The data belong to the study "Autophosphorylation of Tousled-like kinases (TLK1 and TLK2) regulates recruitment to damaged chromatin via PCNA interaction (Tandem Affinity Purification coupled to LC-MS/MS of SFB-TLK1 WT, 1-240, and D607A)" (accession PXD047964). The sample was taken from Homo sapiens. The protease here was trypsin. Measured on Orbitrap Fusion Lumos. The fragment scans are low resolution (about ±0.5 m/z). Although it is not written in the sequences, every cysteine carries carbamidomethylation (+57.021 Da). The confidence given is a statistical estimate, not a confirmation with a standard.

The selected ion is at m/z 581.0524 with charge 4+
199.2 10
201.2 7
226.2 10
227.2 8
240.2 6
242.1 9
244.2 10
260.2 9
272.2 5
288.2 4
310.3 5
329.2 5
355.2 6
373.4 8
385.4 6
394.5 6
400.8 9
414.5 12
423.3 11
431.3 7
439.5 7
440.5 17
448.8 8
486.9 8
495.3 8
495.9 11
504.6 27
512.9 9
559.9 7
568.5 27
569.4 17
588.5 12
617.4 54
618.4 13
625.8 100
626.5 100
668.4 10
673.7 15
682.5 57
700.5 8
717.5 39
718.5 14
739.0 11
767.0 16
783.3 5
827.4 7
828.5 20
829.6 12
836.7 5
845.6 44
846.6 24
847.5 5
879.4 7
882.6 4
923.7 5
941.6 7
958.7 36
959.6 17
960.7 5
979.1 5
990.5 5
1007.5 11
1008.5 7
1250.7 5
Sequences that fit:
1. KPFGHN(-17.03)QSQQDILQENTILK, probability 0.35
2. KPFGHNQ(-17.03)SQQDILQENTILK, probability 0.15
3. KPFGHNQSQ(-17.03)QDILQENTILK, probability 0.10
The peaks do not settle the modification site.
Observed mass: 2320.180 Da
Annotation for the leading candidate: b2 at 226.2 | y2 at 260.2 | y7^2 at 423.3 | b8^2 at 440.5 | b9^2 at 504.6 | b10^2 at 568.5 | y5 at 588.5 | b11^2 at 625.8 | b12-18^2 at 673.7 | b12^2 at 682.5 | y6-17 at 700.5 | y6 at 717.5 | y6+i at 718.5 | b13^2 at 739.0 | y7-17 at 828.5 | y7 at 845.6 | y7+i at 846.6 | b8 at 879.4 | y8-17 at 941.6 | y8 at 958.7 | y8+i at 959.6 | b9-17 at 990.5 | b9 at 1007.5 | b9+i at 1008.5 | b11 at 1250.7